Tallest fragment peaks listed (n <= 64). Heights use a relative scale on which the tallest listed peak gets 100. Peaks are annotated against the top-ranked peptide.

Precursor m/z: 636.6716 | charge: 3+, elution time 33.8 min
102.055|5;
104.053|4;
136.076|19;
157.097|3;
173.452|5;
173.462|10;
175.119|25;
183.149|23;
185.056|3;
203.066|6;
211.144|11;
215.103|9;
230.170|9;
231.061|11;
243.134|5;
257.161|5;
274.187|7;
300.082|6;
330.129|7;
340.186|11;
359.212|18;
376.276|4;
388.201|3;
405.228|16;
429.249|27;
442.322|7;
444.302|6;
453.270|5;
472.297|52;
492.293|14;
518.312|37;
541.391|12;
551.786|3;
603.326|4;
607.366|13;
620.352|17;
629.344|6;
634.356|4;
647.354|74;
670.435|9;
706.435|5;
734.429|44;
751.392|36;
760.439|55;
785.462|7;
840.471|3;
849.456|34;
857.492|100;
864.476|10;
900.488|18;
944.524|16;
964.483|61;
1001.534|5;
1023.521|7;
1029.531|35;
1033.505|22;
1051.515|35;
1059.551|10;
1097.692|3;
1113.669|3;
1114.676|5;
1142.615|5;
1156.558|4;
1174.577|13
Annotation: 175.12 is y1, 274.19 is y2, 405.23 is y3, 518.31 is y4, 647.35 is y5, 760.44 is y6, 857.49 is y7, 429.25 is y7++, 944.52 is y8, 1059.55 is y9, 1174.58 is y10, 359.21 is b1, 472.30 is b2, 734.43 is b4, 849.46 is b5, 964.48 is b6, 1051.52 is b7, 257.16 is y2-NH3, 388.20 is y3-NH3, 629.34 is y5-H2O, 840.47 is y7-NH3, 1156.56 is y10-H2O, 1033.51 is b7-H2O, 444.30 is a2, 607.37 is a3, 706.44 is a4, 1023.52 is a7, 183.15 is int(PL-CO), 185.06 is int(DS-H2O), 203.07 is int(DS), 211.14 is int(PL), 215.10 is int(VD), 231.06 is int(DD), 243.13 is int(LE), 330.13 is int(VDD), 340.19 is int(PLE), 453.27 is int(PLEL), 102.06 is Imm-E, 104.05 is Imm-M, 136.08 is Imm-Y, 230.17 is intact tag
Proposed peptide: [+229.1629]-ELYVDDSPLELMVR
P(correct): 0.99
PTMs: a TMT 6/10/11-plex tag on the N-terminus | Formula: C82[13C]4H139N18[15N]O27S | Calculated mass: 1906.9913 Da | Error: +0.9 ppm | Matched intensity: 79% | Bond coverage: 12 of 13 | Protein match: Nuclear pore membrane glycoprotein 210-like (NUP210L, Q5VU65) | Location: 139-152 | Organism: Homo sapiens

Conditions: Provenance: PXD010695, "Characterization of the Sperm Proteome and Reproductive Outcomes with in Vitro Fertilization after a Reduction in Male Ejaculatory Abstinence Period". Derived from Homo sapiens. Sample details: material: sperm from semen; clinical group: normal. Digestion enzyme: trypsin. Spectra from Orbitrap Fusion, fragmentation method HCD.